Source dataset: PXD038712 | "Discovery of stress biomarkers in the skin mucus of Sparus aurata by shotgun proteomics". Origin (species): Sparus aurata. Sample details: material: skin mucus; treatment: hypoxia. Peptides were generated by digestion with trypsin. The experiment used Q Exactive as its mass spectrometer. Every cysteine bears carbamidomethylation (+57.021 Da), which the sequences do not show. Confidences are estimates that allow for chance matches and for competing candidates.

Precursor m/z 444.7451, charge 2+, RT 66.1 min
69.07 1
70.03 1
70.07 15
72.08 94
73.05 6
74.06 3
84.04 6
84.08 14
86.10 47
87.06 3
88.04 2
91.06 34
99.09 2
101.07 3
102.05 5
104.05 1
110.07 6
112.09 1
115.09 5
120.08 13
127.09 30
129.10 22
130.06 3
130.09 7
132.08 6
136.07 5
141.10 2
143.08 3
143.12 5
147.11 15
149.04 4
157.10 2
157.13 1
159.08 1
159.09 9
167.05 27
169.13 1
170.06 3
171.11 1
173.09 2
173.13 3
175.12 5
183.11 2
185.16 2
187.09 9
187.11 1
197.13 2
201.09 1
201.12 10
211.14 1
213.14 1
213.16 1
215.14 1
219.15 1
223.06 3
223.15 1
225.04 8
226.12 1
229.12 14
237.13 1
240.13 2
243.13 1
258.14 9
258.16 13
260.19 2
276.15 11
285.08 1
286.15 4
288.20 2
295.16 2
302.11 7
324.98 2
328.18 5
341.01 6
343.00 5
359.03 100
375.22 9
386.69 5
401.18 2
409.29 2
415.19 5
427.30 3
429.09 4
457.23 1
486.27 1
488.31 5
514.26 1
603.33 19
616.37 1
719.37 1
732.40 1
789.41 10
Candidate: VWDIVEK (65%); VWDLVEK (30%)
The sequence fits with Ile and with Leu.
Observed mass: 887.476 Da
Fragment ions (top candidate): immonium V 72.08; immonium E-H2O 84.04; immonium K-NH3 84.08; immonium L/I 86.10; immonium D 88.04; immonium E 102.05; y1-H2O 129.10; y1-NH3 130.09; y1 147.11; immonium W 159.09; y2-H2O 258.14; a2 258.16; y2 276.15; b2 286.15; internal DIV 328.18; y3 375.22; y6-NH3^2 386.69; b3 401.18; internal WDI 415.19; internal DIVE 457.23; a4 486.27; y4 488.31; b4 514.26; y5 603.33; y6 789.41